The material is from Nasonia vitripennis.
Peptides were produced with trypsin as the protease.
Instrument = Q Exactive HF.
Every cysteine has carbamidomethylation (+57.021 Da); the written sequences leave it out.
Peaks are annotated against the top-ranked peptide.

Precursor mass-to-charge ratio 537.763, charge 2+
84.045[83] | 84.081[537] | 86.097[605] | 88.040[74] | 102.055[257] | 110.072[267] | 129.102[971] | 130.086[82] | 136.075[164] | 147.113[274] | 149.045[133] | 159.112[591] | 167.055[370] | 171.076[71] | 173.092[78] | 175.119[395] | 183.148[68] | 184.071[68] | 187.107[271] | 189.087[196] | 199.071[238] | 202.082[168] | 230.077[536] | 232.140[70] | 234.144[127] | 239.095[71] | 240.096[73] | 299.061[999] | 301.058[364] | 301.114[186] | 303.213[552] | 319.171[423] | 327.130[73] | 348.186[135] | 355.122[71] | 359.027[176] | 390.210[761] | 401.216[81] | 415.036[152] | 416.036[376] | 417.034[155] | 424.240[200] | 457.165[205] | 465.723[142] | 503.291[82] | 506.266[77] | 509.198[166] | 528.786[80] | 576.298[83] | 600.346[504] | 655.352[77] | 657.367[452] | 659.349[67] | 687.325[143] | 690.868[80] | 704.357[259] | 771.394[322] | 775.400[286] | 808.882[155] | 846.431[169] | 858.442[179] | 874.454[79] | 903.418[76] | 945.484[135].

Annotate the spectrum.
175.119 y1+, 232.140 y2+, 319.171 y3+, 390.210 y4+, 503.291 y5+, 600.346 y6+, 657.367 y7+, 858.442 y9+, 199.071 b2-H2O+, 457.165 b5-H2O+, 102.055 a1+, 189.087 a2+, 84.045 E-H2O immonium, 86.097 L/I immonium

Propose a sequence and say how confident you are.
ESSNGPIASGR
Estimated probability: 99%

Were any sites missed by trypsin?
Count: 0.